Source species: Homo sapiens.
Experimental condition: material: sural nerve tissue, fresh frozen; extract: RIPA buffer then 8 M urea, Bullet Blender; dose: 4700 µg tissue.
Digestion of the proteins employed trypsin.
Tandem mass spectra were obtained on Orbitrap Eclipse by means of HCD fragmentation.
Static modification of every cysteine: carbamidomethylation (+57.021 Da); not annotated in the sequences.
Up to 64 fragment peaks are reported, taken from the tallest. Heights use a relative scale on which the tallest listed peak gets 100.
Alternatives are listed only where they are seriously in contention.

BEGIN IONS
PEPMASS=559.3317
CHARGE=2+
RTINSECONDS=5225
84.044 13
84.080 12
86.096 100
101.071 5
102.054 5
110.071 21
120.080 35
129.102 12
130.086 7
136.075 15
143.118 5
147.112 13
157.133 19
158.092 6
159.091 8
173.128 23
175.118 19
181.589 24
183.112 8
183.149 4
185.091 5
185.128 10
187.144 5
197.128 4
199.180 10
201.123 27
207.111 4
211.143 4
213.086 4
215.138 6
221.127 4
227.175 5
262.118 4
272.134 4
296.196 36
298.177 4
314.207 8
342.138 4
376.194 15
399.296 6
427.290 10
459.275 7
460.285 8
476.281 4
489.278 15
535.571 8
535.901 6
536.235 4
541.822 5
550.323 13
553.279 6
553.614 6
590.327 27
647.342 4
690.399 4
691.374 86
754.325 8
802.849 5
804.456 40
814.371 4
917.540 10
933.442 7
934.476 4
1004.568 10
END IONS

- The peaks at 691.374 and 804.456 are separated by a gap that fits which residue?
  They sit 113.082 apart, and that matches leucine or isoleucine (L/I) (residue mass 113.084).

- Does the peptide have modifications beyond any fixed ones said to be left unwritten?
  None.

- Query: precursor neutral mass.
  1116.649 Da = 2 × (m/z − 1.00728).

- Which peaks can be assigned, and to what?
  - y1+, 175.118
- y3+, 376.194
- y4+, 489.278
- y5+, 590.327
- y6+, 691.374
- y7+, 804.456
- y8+, 917.540
- y8++, 459.275
- y9+, 1004.568
- b2+, 201.123
- b3+, 314.207
- b4+, 427.290
- y1-NH3+, 158.092
- y2-NH3+, 272.134
- b2-H2O+, 183.112
- b3-H2O+, 296.196
- a2+, 173.128
- a4+, 399.296
- precursor-H2O++, 550.323
- int(LT-CO), 187.144
- int(LT-H2O), 197.128
- int(LL-CO), 199.180
- int(LT), 215.138
- int(LL), 227.175
- imm L/I, 86.096

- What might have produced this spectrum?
  LSLLTTLSNR - almost certain

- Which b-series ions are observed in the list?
  b2, b3 and b4.

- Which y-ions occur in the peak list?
  y1, y3, y4, y5, y6, y7, y8 and y9.

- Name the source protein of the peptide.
  Vitamin D-binding protein (GC, P02774), residues 209 to 218.